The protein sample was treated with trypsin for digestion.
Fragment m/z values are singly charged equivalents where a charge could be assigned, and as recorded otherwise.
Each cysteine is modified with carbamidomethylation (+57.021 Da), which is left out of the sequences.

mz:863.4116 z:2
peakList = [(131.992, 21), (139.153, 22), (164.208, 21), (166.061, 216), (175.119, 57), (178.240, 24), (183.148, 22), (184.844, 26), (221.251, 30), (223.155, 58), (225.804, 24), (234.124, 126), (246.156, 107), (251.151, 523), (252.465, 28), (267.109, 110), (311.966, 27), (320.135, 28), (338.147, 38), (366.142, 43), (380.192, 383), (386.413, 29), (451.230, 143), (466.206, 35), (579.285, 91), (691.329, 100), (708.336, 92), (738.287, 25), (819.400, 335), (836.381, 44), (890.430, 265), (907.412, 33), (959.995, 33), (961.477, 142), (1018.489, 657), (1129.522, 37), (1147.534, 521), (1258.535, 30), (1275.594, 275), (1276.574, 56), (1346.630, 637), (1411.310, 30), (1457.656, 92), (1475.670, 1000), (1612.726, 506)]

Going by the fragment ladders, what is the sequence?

The precursor is at m/z 863.4116, its charge is 2+, and its neutral mass is 1724.809 Da.

The y series goes from the C-terminus, and its starting value is water plus a proton (19.018):
y1 175.119: +156.101 = R
y2 246.156: +71.037 = A
y? 691.329: +445.173 = unidentified residues
y? 819.400: +128.071 = a gap consistent with Q, or A + G
y? 890.430: +71.030 = A
y? 961.477: +71.047 = A
y? 1018.489: +57.012 = G
y? 1147.534: +129.045 = E
y? 1275.594: +128.060 = Q
y? 1346.630: +71.036 = A
y? 1475.670: +129.040 = E
y? 1612.726: +137.056 = H
From: last y ion; to: whole peptide (MH+); difference: 113.09 = L/I

Reading from the N-terminal end, the b series starts at a proton (1.007):
b2 251.151: +250.144 = a gap consistent with H + L/I
b3 380.192: +129.041 = E
b4 451.230: +71.038 = A
b5 579.285: +128.055 = Q
b6 708.336: +129.051 = E
b? 836.381: +128.045 = a gap consistent with Q, or A + G

These steps get as far as LHEAQEGAA<128.071><445.173>AR, leaving the gaps open. Read L as L or I.

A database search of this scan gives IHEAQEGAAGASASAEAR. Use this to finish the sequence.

- GA: calculated 128.059, observed 128.071
- SASAE: calculated 445.181, observed 445.173
Peptide mass: 1724.808 Da (calculated).

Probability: 99%
Fragment matches:
175.119,y1
246.156,y2
691.329,y7
819.400,y9
890.430,y10
961.477,y11
1018.489,y12
1147.534,y13
1275.594,y14
1346.630,y15
1475.670,y16
1612.726,y17
251.151,b2
380.192,b3
451.230,b4
579.285,b5
708.336,b6
836.381,b8
1129.522,y13-H2O
1457.656,y16-H2O
223.155,a2
267.109,int(HE)
320.135,int(HEA-H2O)
338.147,int(HEA)
466.206,int(HEAQ)